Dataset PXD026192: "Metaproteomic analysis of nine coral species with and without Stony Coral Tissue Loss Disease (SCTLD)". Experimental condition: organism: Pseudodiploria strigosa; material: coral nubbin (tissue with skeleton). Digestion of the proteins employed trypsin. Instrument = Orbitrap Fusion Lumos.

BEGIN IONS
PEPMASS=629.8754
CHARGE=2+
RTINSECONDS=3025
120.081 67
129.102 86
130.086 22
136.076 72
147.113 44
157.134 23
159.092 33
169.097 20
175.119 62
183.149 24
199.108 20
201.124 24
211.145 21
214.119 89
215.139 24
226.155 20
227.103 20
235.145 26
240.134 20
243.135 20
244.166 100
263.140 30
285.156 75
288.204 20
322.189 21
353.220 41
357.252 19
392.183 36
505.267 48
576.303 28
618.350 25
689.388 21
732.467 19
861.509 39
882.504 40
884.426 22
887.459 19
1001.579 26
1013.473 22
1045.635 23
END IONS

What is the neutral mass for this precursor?
It comes to 1257.736 Da, via (m/z − 1.00728) × 2.

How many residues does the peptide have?
11 amino acid residues.

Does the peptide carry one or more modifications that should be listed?
None.

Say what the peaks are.
244.17,y2
214.12,b2
129.10,y1-H2O
285.16,b3
136.08,immonium Y
505.27,internal-IEYV
147.11,y1
861.51,y7
392.18,internal-EYV
1045.64,y9
130.09,y1-NH3
226.16,y2-H2O
357.25,y3
732.47,y6

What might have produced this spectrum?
{"VNAIEYVIIPK": "99%"}

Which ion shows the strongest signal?
The ion y2 gives the peak at m/z 244.166; it corresponds to the last 2 residues (PK), charge 1+.

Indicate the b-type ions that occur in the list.
b2 and b3.

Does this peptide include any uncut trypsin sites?
Missed sites: 0.

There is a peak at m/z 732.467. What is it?
Ion y6 is the peak at m/z 732.467: the last 6 residues (YVIIPK), charge 1+.